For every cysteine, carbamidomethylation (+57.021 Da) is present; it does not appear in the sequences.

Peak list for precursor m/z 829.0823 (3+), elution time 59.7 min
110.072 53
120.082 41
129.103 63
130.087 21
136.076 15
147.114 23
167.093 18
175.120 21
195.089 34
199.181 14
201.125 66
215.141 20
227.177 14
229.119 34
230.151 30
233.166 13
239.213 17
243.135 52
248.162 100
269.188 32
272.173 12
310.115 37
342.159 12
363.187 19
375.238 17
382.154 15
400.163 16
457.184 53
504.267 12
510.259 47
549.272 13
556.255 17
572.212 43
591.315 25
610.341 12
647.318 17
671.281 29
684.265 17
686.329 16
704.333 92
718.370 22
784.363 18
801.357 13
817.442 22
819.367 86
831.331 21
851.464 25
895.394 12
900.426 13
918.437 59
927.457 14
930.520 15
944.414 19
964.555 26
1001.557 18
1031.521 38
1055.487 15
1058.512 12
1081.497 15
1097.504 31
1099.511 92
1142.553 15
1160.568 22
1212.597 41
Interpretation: [Acetyl]-LLFGHSTEGDILELVDGHFDTK (confidence 99%)
PTMs: acetylation on the N-terminus; Elemental formula: C112H169N27O37; Precursor mass error: +3.1 ppm; Organism: Homo sapiens; Neutral mass: 2484.225 Da
Peak annotations:
y2 248.162
b10 1099.511
y7 819.367
int DI-CO 201.125
y1-H2O 129.103
y8 918.437
imm(H) 110.072
int DGHF 457.184
int LE 243.135
y4 510.259
imm(F) 120.082
b11 1212.597
y9 1031.521
int DGH 310.115
int DI 229.119
int GH 195.089
b2 269.188
y2-H2O 230.151
y1 147.114
y10 1160.568
y1-NH3 130.087
int LE-CO 215.141
y3 363.187
int GH-CO 167.093
y5 647.318
y6-H2O 686.329
int HFD 400.163
b10-H2O 1081.497
y10-H2O 1142.553
b8 927.457
int IL 227.177
int IL-CO 199.181
y7-H2O 801.357
y8-H2O 900.426
b5 610.341
int FGH 342.159

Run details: Species: Homo sapiens. Digested with trypsin. Fragmentation technique: HCD.